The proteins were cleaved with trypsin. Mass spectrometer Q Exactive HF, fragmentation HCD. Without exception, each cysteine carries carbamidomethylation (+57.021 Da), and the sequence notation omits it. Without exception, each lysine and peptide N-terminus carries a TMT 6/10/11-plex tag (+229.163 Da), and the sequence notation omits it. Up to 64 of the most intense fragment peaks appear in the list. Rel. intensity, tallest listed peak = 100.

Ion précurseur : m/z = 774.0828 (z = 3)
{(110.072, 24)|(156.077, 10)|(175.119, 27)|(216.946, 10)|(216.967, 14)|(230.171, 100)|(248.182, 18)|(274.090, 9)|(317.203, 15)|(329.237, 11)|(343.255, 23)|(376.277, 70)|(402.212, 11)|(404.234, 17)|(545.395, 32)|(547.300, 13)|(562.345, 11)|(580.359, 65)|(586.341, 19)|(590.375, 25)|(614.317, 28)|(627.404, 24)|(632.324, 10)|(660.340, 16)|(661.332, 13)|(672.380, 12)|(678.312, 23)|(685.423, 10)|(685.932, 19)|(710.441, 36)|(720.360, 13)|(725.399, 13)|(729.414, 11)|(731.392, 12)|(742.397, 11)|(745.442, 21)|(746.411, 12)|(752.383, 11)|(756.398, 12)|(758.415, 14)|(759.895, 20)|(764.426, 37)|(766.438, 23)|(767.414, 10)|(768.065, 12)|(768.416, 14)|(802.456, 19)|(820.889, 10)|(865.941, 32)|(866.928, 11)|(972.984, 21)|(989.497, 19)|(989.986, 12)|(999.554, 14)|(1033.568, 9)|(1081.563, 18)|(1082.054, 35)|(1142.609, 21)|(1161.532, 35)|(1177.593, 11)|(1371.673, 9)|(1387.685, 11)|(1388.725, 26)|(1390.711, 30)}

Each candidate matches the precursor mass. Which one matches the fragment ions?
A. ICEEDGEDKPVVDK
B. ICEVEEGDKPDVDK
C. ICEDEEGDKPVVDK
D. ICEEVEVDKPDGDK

ICEVEEGDKPDVDK, option B. Looking at matched b and y ions, we get 7 for A, 12 for B, 7 for C and 5 for D.

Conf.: 99%
Peak identities: 230.171 (intact tag) | 343.255 (b1) | 376.277 (y1) | 580.359 (y6 2+) | 590.375 (y3) | 614.317 (b3-H2O) | 632.324 (b3) | 731.392 (b4) | 759.895 (b9 2+) | 768.065 (precursor-H2O 3+) | 768.416 (precursor-NH3 3+) | 802.456 (y5) | 865.941 (b11 2+) | 972.984 (b13 2+) | 989.497 (b6) | 1161.532 (b8)